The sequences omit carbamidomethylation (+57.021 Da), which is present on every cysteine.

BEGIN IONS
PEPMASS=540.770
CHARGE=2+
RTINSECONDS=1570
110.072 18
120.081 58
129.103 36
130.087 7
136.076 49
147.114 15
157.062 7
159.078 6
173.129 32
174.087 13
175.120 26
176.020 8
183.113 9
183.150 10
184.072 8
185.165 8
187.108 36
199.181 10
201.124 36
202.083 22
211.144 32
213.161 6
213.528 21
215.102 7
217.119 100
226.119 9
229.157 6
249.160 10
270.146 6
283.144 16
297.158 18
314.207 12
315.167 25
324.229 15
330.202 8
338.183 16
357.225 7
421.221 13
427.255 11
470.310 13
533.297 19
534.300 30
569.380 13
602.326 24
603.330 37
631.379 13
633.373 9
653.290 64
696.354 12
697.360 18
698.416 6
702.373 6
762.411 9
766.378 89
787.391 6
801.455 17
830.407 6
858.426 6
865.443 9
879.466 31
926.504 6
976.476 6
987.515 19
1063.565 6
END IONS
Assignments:
mz,ion
175.120,y1+
338.183,y2+
653.290,y5+
766.378,y6+
879.466,y7+
202.083,b2+
315.167,b3+
184.072,b2-H2O+
297.158,b3-H2O+
174.087,a2+
314.207,SII internal
136.076,immonium Y
Best candidate: NSIIGEEYR, high
Mods: none
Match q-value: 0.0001
From protein: Meprin A subunit (mep1bb, E7FDT4)
Protein's organism: Danio rerio

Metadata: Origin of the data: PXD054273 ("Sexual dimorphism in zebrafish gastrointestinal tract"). The sample was prepared from Danio rerio. Sample details: material: gastrointestinal tract. Protein digestion was performed with trypsin. These are HCD spectra acquired on Q Exactive HF.